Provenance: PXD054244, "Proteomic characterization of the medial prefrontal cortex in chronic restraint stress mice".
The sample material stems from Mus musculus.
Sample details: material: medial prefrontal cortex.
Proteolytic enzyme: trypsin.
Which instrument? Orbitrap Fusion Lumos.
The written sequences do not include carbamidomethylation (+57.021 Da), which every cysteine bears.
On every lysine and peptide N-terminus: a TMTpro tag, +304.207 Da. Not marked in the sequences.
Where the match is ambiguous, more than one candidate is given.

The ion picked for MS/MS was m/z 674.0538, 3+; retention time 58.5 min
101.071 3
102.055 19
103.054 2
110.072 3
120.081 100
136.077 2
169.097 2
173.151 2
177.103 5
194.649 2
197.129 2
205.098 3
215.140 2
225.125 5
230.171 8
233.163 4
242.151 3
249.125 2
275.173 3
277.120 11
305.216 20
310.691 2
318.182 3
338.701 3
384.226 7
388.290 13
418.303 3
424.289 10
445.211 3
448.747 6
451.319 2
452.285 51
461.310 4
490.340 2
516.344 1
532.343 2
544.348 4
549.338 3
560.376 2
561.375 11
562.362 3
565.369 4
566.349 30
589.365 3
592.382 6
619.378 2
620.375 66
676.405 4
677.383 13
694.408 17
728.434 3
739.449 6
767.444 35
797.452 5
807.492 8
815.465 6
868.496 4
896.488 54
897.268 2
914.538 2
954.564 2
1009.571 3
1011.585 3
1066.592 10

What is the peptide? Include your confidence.
1. FPAFELGFLQKD | 99%

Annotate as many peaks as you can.
566.349 y2
694.408 y3
807.492 y4
954.564 y5
1011.585 y6
452.285 b1
549.338 b2
620.375 b3
767.444 b4
896.488 b5
1009.571 b6
1066.592 b7
677.383 y3-17
338.701 y3-18(2+)
424.289 a1
592.382 a3
739.449 a4
868.496 a5
169.097 PA internal
177.103 GF-28 internal
205.098 GF internal
242.151 LQ internal
249.125 FE-28 internal
277.120 FE internal
318.182 LGF internal
445.211 PAFE internal
101.071 immonium Q
102.055 immonium E
120.081 immonium F
305.216 tag ion

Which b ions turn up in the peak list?
b1, b2, b3, b4, b5, b6 and b7.